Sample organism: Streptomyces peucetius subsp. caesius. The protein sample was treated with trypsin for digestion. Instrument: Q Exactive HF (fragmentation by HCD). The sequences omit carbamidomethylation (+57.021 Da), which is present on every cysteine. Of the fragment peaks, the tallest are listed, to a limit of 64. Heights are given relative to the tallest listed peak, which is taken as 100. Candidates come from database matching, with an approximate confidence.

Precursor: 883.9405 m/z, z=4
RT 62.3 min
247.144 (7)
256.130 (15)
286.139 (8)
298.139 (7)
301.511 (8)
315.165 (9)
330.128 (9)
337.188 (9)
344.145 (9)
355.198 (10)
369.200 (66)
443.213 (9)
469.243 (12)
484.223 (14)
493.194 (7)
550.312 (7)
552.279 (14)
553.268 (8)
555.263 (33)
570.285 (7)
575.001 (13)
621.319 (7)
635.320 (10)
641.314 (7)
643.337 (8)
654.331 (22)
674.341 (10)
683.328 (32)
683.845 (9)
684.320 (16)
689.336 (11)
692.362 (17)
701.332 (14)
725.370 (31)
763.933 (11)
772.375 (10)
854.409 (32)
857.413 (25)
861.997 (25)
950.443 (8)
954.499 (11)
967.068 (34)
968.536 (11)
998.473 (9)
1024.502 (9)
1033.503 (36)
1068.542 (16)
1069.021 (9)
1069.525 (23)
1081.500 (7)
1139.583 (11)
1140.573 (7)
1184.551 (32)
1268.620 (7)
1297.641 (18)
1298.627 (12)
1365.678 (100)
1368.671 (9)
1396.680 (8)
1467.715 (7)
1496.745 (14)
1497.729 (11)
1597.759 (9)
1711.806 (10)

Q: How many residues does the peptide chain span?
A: It has 33 residues.

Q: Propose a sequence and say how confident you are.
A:
1. AYKDTLYVDDLVAPGTVNTMPEATLEAVADHGR	99%

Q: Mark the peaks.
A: 369.200 y3+ +HGR, 484.223 y4+ +D, 555.263 y5+ +A, 654.331 y6+ +V, 725.370 y7+ +A, 854.409 y8+ +E, 1068.542 y10+ +TL, 1139.583 y11+ +A, 570.285 y11++, 1268.620 y12+ +E, 1365.678 y13+ +P, 1597.759 y15+ +TM, 1711.806 y16+ +N, 1033.503 y20++, 689.336 y20+++, 1069.021 y21++ +A, 692.362 b6+, 954.499 b8+ +YV, 1069.525 b9+ +D, 1184.551 b10+ +D, 1297.641 b11+ +L, 1396.680 b12+ +V, 1467.715 b13+ +A, 1024.502 y20-H2O++, 674.341 b6-H2O+, 469.243 b8-NH3++, 256.130 internal PGT, 286.139 internal VAD, 298.139 internal PEA, 315.165 internal TVN, 330.128 internal VDD, 344.145 internal DDL, 355.198 internal PGTV, 443.213 internal VDDL, 493.194 internal YVDD, 641.314 internal PEATLE

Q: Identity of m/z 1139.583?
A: m/z 1139.583, ion y11+, the last 11 residues (ATLEAVADHGR), charge 1+.

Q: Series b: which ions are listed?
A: b6, b8, b9, b10, b11, b12 and b13.